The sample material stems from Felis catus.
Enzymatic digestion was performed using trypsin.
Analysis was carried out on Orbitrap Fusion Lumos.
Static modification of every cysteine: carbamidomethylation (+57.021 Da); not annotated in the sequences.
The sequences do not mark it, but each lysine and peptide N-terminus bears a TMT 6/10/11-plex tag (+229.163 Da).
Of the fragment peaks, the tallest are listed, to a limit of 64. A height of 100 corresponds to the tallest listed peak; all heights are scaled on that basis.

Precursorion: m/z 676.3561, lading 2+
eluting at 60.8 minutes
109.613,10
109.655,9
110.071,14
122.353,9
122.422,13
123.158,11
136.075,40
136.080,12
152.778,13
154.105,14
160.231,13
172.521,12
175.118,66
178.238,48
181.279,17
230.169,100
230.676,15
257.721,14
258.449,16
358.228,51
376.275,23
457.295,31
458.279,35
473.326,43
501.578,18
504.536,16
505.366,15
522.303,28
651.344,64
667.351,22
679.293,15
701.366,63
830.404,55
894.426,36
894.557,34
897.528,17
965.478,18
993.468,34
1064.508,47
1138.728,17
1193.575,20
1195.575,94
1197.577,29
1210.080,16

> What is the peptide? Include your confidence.
#1 LDQDEYALR (99%)

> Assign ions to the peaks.
  136.075 imm. Y
  175.118 y1
  230.169 intact tag
  458.279 b2
  522.303 y4
  651.344 y5
  667.351 prec-H2O²⁺
  701.366 b4
  830.404 b5
  894.426 y7
  965.478 a6
  993.468 b6
  1064.508 b7

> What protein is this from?
Trifunctional enzyme subunit beta, mitochondrial (HADHB, A0ABI7XL76), residues 274 to 282.

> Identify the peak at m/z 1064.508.
The m/z 1064.508 peak is b7, meaning the first 7 residues (LDQDEYA), charge 1+.

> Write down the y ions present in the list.
y1, y4, y5 and y7.